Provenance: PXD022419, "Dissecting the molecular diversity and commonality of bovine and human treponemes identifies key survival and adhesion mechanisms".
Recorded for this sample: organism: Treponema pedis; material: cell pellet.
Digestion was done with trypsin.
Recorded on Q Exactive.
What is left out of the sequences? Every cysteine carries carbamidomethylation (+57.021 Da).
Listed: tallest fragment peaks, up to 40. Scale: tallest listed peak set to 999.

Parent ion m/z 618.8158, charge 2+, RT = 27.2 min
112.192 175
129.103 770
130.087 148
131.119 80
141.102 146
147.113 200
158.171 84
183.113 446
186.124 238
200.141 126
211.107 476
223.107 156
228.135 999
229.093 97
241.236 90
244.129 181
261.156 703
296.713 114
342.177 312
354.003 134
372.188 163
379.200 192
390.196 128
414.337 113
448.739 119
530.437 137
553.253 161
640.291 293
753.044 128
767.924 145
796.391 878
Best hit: LNNVGVSYENK
Reliability: firm, 99%
Other possibilities: nothing close
Mods: none
Formula: C53H85N15O19
Theoretical neutral mass: 1235.6146 Da
From protein: ABC transporter ATP-binding protein/permease (TPE_2805, S5ZRE3)
Protein positions: 322-332
Residues whose order the peaks leave open: L1-N2, G5-V6
Labelled peaks: 129.10 [y1-H2O]; 130.09 [y1-NH3]; 147.11 [y1]; 200.14 [a2]; 211.11 [b2-NH3]; 228.14 [b2]; 229.09 [internal NN]; 244.13 [y2-NH3]; 261.16 [y2]; 342.18 [b3]; 372.19 [y3-H2O]; 390.20 [y3]; 553.25 [y4]; 640.29 [y5]; 796.39 [y7]